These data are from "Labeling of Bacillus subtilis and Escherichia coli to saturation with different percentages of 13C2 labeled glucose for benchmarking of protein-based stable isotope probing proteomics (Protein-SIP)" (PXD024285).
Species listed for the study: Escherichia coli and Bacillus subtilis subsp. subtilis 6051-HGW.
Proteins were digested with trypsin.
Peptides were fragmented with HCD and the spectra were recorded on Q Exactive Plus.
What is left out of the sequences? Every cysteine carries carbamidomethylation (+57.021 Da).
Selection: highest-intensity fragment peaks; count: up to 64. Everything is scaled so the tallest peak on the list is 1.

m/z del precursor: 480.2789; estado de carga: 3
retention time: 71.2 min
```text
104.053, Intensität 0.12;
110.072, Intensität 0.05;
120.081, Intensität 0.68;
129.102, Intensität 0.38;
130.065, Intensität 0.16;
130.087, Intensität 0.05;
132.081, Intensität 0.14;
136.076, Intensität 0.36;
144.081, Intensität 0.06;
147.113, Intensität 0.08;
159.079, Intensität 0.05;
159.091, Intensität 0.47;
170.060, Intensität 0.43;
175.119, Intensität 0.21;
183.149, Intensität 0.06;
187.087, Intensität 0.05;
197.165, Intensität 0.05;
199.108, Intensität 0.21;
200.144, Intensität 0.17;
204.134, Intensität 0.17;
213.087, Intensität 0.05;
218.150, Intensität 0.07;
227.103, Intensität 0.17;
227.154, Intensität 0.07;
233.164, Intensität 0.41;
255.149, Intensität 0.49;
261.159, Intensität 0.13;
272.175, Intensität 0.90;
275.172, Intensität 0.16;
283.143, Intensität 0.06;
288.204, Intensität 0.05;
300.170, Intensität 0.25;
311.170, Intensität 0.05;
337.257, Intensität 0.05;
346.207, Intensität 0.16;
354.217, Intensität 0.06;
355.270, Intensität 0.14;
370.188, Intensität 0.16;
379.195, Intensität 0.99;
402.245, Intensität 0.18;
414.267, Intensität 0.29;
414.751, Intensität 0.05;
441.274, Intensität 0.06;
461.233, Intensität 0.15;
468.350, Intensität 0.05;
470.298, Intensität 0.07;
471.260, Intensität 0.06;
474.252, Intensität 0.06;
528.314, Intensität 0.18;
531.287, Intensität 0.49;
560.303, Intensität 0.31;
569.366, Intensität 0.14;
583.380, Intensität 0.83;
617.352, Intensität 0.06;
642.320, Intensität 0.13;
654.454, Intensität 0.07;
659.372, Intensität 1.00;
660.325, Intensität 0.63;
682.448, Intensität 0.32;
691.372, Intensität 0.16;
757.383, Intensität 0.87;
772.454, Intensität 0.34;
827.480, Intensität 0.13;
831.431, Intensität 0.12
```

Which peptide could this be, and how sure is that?
KLIIDVPEENLR - confident

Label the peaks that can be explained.
y6++ 379.195
y6 757.383
b5 583.380
y5 660.325
y4 531.287
b6 682.448
y1 175.119
y3 402.245
y6-H2O++ 370.188
b3 355.270
y5-H2O 642.320
a6 654.454
y2 288.204
b4 468.350
b3-H2O 337.257
Likely interfering peptide: WLVVDAAGK, 2+, precursor 479.77. Ions: y1 147.113, y2 204.134, y3 275.172, b2 300.170, y4 346.207, y5 461.233, y6 560.303, y7 659.372, y8 772.454